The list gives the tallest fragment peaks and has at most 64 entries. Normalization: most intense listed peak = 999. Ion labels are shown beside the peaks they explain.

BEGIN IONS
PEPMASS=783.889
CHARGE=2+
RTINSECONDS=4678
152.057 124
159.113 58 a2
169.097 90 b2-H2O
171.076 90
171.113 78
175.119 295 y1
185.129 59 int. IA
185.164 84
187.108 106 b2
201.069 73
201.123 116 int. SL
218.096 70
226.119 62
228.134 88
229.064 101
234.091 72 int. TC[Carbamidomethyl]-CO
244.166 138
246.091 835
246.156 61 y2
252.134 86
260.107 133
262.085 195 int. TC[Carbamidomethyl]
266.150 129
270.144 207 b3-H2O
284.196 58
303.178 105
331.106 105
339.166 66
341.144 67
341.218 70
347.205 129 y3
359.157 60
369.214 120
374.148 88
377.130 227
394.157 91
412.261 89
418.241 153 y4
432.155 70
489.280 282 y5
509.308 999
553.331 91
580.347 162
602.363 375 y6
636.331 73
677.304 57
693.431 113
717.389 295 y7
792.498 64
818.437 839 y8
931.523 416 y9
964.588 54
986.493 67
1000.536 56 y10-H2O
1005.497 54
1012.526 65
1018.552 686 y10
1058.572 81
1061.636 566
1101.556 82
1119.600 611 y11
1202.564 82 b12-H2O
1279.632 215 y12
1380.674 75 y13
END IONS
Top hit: VSTC[Carbamidomethyl]TSLTDIAATAR
Certainty: 99%
Modified residues: carbamidomethylation on C4
Bonds covered: 13 of 14
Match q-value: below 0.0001
Protein's organism: Ruegeria pomeroyi
Neutral mass: 1565.763 Da
Probable co-eluting peptide: MNMQPTAVIAPPAPK (2+, m/z 783.41): y2 244.166, b2 246.091, b3 377.130, y5 509.308, y6 580.347, y7 693.431, y8 792.498, y10 964.588, y11 1061.636

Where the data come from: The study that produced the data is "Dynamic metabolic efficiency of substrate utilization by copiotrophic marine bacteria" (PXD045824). The study's record names Alteromonas macleodii and Ruegeria pomeroyi DSS-3. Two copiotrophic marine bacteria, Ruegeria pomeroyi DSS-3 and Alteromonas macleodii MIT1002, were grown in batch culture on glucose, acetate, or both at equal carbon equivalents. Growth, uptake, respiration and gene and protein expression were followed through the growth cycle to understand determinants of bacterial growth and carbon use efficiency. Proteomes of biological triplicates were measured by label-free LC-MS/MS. For digestion, trypsin was used. Acquisition was done on Orbitrap Fusion.